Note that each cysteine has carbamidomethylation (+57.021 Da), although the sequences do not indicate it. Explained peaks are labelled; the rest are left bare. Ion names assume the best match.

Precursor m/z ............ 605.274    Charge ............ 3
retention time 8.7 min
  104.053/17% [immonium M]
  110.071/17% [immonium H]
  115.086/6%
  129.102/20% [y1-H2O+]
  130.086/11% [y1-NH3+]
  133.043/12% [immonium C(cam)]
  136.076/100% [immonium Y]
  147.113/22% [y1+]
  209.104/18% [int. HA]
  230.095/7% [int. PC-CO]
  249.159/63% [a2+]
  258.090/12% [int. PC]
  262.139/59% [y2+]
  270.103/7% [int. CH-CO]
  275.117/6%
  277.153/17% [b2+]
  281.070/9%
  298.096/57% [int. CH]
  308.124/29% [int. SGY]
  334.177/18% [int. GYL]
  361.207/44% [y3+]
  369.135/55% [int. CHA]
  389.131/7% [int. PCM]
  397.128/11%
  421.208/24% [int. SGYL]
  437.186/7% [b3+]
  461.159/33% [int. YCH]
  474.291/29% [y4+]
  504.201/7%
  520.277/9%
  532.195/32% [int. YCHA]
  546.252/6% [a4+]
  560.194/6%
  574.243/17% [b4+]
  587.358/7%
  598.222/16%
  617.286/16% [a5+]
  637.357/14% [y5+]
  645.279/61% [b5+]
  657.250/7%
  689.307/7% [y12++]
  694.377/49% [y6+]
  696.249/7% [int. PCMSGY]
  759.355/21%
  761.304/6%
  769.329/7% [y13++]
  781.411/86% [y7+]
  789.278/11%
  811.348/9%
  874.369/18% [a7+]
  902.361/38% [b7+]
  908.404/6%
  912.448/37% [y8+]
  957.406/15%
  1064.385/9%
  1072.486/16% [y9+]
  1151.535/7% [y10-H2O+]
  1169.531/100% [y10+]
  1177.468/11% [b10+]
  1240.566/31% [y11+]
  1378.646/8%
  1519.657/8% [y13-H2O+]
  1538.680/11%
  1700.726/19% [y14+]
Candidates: {"LYCHAPCMSGYLVDK": "99%"}
Modified residues: only the fixed ones
Formula: C79H120N20O23S3
Calculated monoisotopic mass: 1812.7997 Da
Matched intensity: 88%
Bond coverage: 14 of 14
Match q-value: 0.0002
Precursor neutral mass: 1812.800 Da
Stretches of unproven order: none

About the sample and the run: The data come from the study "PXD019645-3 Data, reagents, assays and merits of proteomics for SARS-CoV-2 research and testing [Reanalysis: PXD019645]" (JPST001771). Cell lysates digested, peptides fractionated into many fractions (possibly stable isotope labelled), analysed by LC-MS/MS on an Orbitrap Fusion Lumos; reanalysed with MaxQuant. Sample conditions: material: cells. Enzymatic digestion was performed using trypsin. Instrument: Orbitrap Fusion Lumos.